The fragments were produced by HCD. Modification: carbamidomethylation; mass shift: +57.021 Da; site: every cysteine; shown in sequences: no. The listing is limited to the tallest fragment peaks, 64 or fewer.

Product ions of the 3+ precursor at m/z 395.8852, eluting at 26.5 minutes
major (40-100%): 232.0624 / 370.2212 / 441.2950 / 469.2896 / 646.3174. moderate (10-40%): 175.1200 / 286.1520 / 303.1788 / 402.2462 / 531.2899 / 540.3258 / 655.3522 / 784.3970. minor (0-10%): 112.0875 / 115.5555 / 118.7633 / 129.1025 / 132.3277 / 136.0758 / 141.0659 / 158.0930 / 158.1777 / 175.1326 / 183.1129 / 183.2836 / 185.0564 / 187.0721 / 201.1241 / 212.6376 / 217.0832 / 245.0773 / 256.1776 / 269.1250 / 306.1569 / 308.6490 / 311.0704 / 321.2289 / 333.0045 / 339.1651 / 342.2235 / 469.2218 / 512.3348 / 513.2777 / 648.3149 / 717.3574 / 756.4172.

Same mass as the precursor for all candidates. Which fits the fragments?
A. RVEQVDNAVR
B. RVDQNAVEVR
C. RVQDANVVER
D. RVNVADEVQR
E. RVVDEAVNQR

Answer D: RVNVADEVQR.

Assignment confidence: firm
Matched peaks: imm. R-NH3 at 112.0875, y1-NH3 at 158.0930, y1 at 175.1200, AD internal at 187.0721, DE-CO internal at 217.0832, DE internal at 245.0773, b2 at 256.1776, y2-NH3 at 286.1520, y2 at 303.1788, a3 at 342.2235, b3 at 370.2212, y3 at 402.2462, a4 at 441.2950, b4 at 469.2896, a5 at 512.3348, y4-H2O at 513.2777, y4 at 531.2899, b5 at 540.3258, y5 at 646.3174, b6 at 655.3522, y6 at 717.3574, b7 at 784.3970